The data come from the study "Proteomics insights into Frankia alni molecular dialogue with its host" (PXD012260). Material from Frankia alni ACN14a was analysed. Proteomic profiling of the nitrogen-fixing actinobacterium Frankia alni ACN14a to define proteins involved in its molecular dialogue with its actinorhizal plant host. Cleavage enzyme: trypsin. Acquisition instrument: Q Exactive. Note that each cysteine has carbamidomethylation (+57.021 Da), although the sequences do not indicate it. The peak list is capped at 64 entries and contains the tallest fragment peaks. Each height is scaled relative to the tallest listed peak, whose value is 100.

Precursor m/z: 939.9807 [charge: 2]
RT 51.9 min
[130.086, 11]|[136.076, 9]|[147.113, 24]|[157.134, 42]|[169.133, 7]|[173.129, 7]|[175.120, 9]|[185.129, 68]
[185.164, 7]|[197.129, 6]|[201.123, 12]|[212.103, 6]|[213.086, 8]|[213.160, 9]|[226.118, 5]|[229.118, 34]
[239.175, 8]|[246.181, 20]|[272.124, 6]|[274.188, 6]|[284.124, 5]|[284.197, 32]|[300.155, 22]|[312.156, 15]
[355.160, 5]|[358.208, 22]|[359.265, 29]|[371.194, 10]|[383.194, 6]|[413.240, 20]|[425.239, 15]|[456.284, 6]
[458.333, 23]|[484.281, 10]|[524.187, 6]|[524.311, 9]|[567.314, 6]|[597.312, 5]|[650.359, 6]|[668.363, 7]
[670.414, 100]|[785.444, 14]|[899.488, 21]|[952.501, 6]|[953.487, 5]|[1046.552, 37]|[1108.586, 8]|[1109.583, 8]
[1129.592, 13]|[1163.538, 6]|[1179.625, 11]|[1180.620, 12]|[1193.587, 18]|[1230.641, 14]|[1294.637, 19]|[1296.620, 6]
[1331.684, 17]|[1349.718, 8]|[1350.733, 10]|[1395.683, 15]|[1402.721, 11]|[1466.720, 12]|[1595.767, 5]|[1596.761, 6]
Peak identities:
- 147.113: y1
- 246.181: y2
- 359.265: y3
- 458.333: y4
- 670.414: y6
- 785.444: y7
- 899.488: y8
- 1046.552: y9
- 1193.587: y10
- 1294.637: y11
- 1395.683: y12
- 1466.720: y13
- 1595.767: y14
- 185.129: b2
- 284.197: b3
- 413.240: b4
- 484.281: b5
- 130.086: y1-NH3
- 1129.592: y10-CH4SO
- 1230.641: y11-CH4SO
- 1331.684: y12-CH4SO
- 1402.721: y13-CH4SO
- 567.314: b6-H2O
- 668.363: b7-H2O
- 157.134: a2
- 456.284: a5
- 185.164: int(IV-CO)
- 201.123: int(VE-CO)
- 213.086: int(DP)
- 213.160: int(IV)
- 229.118: int(VE)
- 300.155: int(VEA)
- 312.156: int(PDV)
- 425.239: int(PDVL)
- 524.311: int(PDVLV)
- 1596.761: y14 isotope
Sequences that fit:
1) AIVEATTM[Oxidation]FNDPDVLVK	confident
PTMs: oxidation on M8; Molecular formula: C83H135N19O28S; Calculated monoisotopic mass: 1877.9445 Da; Error: +1.3 ppm; Intensity explained: 77%; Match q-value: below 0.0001; Protein's organism: Frankia alni; Precursor neutral mass: 1877.947 Da; Order not shown by the fragments: A1-I2, P12-D13